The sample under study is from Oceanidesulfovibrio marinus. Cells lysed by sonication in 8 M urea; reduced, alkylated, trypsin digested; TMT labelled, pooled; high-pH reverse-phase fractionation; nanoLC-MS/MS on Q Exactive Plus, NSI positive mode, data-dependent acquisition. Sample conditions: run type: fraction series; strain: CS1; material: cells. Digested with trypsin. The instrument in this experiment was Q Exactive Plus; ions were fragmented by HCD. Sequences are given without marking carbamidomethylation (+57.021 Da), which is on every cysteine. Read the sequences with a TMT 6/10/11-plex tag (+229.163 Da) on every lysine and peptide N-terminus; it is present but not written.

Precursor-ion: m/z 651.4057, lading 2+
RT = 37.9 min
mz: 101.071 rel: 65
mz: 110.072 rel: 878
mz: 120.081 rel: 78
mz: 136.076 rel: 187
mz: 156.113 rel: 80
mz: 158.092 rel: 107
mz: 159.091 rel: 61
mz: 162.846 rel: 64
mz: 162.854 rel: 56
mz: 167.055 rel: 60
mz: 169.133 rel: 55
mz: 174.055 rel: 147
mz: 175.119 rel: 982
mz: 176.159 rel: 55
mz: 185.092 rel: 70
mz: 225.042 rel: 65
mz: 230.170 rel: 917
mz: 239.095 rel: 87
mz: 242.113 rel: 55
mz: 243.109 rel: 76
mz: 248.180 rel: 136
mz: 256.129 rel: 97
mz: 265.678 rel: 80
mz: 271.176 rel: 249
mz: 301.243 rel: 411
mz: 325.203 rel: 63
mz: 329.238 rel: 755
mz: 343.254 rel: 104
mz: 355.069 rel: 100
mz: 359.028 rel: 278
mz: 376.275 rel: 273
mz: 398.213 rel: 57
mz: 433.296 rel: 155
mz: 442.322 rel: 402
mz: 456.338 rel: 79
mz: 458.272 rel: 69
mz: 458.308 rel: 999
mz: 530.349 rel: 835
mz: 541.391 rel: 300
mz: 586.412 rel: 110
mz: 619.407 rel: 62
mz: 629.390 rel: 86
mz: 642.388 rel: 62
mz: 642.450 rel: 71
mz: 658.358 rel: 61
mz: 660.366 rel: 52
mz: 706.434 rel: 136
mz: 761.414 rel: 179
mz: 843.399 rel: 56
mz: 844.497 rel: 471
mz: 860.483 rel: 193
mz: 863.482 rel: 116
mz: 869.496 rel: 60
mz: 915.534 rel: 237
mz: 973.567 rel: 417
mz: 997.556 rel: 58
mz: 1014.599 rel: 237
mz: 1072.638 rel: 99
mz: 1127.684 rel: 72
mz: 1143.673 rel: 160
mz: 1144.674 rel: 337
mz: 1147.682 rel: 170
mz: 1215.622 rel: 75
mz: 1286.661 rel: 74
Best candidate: VLVTSDAVLR (0.99)
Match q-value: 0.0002 | Species: Oceanidesulfovibrio marinus | Stretches of unproven order: S5-D6
Ions assigned:
458.308: y4
175.119: y1
230.170: whole tag
329.238: b1
844.497: b6
973.567: y9
301.243: a1
442.322: b2
541.391: b3
271.176: y2-NH3
1014.599: b8
915.534: b7
860.483: y8
761.414: y7
158.092: y1-NH3
1127.684: b9
660.366: y6